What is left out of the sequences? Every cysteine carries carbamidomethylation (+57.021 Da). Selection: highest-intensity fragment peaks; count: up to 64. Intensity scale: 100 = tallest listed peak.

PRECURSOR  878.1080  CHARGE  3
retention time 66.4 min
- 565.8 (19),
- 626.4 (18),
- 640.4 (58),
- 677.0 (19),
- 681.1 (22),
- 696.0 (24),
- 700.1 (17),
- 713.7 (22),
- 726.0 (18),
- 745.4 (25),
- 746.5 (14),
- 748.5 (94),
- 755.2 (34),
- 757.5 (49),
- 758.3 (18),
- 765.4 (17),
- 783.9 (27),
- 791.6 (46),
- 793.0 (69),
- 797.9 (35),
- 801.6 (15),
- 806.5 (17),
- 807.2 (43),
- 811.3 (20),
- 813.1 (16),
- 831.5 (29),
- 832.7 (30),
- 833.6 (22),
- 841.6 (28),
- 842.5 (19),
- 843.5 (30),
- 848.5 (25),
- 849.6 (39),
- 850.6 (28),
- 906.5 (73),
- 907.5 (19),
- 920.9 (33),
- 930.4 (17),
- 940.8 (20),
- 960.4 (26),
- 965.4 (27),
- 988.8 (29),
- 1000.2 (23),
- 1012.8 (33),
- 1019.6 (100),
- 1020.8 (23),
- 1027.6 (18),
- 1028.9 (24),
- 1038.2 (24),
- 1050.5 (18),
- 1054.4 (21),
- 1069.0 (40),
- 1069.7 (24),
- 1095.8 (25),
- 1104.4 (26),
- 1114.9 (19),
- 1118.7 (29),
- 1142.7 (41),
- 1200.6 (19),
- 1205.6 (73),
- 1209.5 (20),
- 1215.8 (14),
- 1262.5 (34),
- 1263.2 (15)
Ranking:
- TILDDLRAEDHFSVIDFNQNIR picked at isotope +1 [fairly confident]
Mods: none | Elemental formula: C115H179N33O38 | Calculated mass: 2630.3089 Da | Bond coverage: 7 of 21 | Observed mass: 2631.302 Da (M+1 peak) | Stretches of unproven order: T1-E9, F12-S13, F17-R22
Assigned peaks: y5-H2O 626.4; b11²⁺ 640.4; y11²⁺ 677.0; y12²⁺ 745.4; b13²⁺ 757.5; y6 791.6; b14²⁺ 807.2; y7 906.5; y7 M+1 907.5; b16²⁺ 920.9; y8 1019.6; y8 M+1 1020.8; b9 1027.6; y9 1118.7; b10 1142.7

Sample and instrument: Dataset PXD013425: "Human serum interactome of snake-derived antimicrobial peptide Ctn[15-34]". Derived from Homo sapiens. The digest was prepared with trypsin. For these measurements the instrument was LTQ Orbitrap Velos and fragmentation was done by CID. Low-resolution MS/MS; allow 0.5 m/z on fragment masses.